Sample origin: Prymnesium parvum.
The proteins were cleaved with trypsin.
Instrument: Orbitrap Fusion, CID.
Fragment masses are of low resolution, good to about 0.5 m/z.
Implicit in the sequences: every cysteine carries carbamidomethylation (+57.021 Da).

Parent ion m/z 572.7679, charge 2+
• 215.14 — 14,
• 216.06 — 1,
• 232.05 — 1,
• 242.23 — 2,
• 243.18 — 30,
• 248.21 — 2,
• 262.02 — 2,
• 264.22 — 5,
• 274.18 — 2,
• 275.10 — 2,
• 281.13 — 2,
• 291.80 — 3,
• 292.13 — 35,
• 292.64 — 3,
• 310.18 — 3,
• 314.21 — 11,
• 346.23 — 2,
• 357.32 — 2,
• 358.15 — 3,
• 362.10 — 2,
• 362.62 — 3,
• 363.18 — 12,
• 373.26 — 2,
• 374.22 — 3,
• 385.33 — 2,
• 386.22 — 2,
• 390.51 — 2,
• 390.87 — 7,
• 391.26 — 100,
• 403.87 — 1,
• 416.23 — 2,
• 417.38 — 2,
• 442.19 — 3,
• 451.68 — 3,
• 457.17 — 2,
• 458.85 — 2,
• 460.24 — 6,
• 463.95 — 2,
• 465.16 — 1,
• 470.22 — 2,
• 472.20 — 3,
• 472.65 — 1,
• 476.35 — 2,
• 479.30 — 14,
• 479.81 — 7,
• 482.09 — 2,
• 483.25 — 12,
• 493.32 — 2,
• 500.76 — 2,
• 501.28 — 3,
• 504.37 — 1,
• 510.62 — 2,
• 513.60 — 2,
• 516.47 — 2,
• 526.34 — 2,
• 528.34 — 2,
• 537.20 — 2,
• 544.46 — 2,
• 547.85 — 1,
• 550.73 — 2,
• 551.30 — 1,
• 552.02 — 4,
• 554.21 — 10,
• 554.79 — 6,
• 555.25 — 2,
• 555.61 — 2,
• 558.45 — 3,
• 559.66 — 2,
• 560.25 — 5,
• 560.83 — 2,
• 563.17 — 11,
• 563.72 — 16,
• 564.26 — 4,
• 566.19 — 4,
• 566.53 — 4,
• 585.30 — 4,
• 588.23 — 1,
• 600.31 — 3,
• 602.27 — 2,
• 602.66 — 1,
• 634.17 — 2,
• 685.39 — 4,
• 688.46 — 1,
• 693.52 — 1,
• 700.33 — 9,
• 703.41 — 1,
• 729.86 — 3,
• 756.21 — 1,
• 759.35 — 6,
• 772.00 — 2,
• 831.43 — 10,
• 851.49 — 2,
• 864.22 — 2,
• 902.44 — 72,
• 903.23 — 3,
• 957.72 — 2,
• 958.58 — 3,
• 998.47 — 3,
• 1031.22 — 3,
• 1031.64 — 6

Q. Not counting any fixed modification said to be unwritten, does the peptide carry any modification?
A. Nope.

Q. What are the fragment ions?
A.
215.14 → a2
243.18 → b2
292.13 → y2-H2O
310.18 → y2
314.21 → b3
560.25 → b5
563.72 → precursor-H2O^2
585.30 → y4
700.33 → y5
831.43 → y6
902.44 → y7
998.47 → b8

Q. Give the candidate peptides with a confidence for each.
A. IEAMDQFYK
Confidence: very strong, 99%

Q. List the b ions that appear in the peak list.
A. b2, b3, b5 and b8.

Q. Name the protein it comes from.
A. 3-ketodihydrosphingosine reductase (AB1Y20_017705, A0AB34JMW5), residues 246 to 254.